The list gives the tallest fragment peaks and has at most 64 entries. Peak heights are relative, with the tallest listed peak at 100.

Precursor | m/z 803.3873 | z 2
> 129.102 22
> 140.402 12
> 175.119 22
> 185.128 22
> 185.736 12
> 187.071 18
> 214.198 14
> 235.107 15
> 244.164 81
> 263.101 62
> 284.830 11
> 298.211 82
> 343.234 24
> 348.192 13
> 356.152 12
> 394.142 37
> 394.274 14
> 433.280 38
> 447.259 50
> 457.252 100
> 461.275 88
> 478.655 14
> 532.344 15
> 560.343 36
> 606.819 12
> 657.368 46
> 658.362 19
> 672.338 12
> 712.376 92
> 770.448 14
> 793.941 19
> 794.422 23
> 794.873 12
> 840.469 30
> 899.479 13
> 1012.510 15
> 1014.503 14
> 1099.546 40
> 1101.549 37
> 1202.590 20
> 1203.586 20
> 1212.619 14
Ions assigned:
y(1) +R 175.12
y(7) 712.38
y(8) +K 840.47
y(10) +GD 1012.51
y(11) +S 1099.55
y(12) +L 1212.62
y(12)^2 606.82
y(13)^2 +M 672.34
b(2) +DF 263.10
b(3) +M 394.14
a(2) 235.11
prec-17^2 794.87
Candidate: DFMLSGDKPPNAASR (almost certain, 99%)
Elemental formula: C68H108N20O23S
Calculated monoisotopic mass: 1604.7617 Da
Mass error: -1.0 ppm
Bond coverage: 7 of 14
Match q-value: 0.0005
Species: Aspergillus brasiliensis
Measured neutral mass: 1604.760 Da
Probable co-eluting peptide: GENTTSDEISIPNAR (2+), giving b(2) 187.07, y(4) 457.25, y(6) 657.37, y(7) 770.45, y(10) 1101.55, y(11) 1202.59

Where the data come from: organism=Aspergillus brasiliensis CBS 101740. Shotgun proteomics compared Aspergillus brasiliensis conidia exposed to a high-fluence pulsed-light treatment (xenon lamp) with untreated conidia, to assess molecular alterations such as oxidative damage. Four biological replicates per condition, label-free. Proteins were proteolysed with trypsin. MS/MS acquired on Q Exactive HF.